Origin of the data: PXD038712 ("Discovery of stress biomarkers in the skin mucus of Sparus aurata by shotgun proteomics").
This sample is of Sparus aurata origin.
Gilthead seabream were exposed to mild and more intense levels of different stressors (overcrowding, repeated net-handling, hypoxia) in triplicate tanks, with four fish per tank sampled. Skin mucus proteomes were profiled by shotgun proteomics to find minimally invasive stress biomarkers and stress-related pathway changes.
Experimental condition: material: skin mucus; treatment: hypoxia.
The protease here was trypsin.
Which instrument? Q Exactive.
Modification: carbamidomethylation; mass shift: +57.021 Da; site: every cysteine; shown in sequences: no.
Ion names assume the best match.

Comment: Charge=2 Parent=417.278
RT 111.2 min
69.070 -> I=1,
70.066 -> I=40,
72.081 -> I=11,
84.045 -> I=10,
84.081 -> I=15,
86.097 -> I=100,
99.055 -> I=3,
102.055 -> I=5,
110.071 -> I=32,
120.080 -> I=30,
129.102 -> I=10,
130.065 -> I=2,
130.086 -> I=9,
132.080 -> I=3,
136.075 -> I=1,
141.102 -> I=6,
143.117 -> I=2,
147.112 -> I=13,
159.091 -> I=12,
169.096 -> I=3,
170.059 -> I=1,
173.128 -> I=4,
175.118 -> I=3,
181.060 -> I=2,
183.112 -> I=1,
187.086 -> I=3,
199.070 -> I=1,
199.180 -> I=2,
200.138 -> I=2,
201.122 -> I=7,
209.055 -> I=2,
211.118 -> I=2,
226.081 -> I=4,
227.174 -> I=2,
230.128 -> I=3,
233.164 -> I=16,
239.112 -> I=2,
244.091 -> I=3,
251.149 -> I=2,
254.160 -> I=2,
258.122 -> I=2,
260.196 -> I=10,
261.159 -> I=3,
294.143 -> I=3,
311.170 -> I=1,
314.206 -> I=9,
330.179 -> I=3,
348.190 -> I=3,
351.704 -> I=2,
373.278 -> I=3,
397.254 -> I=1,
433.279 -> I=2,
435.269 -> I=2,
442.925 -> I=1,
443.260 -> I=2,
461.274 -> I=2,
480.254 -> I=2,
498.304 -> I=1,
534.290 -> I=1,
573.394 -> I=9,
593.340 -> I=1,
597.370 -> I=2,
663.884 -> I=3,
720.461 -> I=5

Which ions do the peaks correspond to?
- y1+, 147.112
- y2+, 260.196
- y3+, 373.278
- y5+, 573.394
- y6+, 720.461
- b2+, 261.159
- b3+, 348.190
- b4+, 461.274
- y1-H2O+, 129.102
- y1-NH3+, 130.086
- b3-H2O+, 330.179
- b4-H2O+, 443.260
- a2+, 233.164
- a4+, 433.279
- internal SL-CO, 173.128
- internal SL-H2O, 183.112
- internal LL-CO, 199.180
- internal SL, 201.122
- internal LL, 227.174
- internal SLL, 314.206
- immonium K-NH3, 84.081
- immonium L/I, 86.097
- immonium F, 120.080

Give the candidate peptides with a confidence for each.
LFSLLIK - probable, 95%

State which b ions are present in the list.
b2, b3 and b4.

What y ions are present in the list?
y1, y2, y3, y5 and y6.

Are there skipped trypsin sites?
It has none.